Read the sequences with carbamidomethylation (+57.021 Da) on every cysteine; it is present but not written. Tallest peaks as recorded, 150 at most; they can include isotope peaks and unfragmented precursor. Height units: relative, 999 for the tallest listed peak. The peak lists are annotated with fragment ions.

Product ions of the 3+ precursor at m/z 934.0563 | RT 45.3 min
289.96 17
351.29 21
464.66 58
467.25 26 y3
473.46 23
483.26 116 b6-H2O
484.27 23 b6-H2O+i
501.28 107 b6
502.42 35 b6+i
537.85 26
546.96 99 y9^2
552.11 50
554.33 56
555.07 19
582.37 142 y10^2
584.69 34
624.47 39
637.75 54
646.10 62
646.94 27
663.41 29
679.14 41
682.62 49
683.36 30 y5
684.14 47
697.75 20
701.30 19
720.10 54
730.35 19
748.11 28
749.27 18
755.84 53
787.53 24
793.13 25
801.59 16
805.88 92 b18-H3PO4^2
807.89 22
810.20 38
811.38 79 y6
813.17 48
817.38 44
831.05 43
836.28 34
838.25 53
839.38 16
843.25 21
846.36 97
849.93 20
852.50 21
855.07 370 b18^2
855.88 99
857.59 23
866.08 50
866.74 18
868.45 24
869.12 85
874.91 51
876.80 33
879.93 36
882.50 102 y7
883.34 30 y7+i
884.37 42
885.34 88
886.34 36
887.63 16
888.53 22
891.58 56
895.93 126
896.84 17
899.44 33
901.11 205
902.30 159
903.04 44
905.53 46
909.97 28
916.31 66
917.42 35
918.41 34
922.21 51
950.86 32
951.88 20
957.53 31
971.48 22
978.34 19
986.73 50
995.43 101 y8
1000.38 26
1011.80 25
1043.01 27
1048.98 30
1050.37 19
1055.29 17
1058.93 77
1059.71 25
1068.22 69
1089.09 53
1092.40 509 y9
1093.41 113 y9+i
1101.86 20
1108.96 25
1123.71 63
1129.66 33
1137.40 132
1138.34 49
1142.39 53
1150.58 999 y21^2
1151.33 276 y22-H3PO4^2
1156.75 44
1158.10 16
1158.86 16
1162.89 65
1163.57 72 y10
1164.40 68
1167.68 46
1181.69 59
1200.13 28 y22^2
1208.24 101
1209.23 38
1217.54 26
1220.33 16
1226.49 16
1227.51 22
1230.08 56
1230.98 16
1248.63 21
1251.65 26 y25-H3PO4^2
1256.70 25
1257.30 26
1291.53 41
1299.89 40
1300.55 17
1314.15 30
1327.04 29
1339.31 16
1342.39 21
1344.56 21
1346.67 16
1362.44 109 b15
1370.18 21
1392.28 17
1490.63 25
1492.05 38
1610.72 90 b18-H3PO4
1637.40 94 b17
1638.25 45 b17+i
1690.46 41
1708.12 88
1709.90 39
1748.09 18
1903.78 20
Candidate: EAGGSVPGGS[Phospho]PEDAAFQAPLAQESCCK
Probability: 0.99
Theoretical neutral mass: 2799.1517 Da; Cleavages seen: 10 of 26; Protein: Tesmin (Tesmin, Q9WTJ6); Protein positions: 133-159; Species: Mus musculus

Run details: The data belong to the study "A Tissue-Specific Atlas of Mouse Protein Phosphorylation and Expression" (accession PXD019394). Material from Mus musculus was analysed. Digestion: trypsin. Fragmentation: CID; instrument: LTQ Orbitrap. MS2 resolution: low (0.5 m/z tolerance).